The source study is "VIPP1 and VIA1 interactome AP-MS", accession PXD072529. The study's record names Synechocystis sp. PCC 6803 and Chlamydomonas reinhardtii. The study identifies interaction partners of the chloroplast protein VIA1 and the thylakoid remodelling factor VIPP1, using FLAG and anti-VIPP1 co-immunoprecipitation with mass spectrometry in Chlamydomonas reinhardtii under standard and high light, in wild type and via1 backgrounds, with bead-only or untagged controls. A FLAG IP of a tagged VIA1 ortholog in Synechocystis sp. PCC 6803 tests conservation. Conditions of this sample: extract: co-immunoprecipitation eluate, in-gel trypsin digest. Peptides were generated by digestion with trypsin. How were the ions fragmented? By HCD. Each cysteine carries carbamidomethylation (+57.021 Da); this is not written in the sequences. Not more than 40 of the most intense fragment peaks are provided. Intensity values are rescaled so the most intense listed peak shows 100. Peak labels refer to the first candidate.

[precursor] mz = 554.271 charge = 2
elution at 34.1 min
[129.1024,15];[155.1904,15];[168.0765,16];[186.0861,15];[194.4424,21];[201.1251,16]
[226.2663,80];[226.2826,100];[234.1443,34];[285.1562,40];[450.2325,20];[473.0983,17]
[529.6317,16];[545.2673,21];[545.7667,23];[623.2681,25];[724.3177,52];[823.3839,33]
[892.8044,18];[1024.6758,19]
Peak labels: y6+ (724.3177), b3+ (285.1562), y2+ (234.1443), y7+ (823.3839), y5+ (623.2681), precursor-H2O++ isotope (545.7667), precursor-H2O++ (545.2673), b2-H2O+ (168.0765), y1-H2O+ (129.1024), b2+ (186.0861)
Match: QGVVTMEESK
Conf.: 99%
Modified residues: none
Theoretical neutral mass: 1106.5278 Da
Intensity explained: 46%
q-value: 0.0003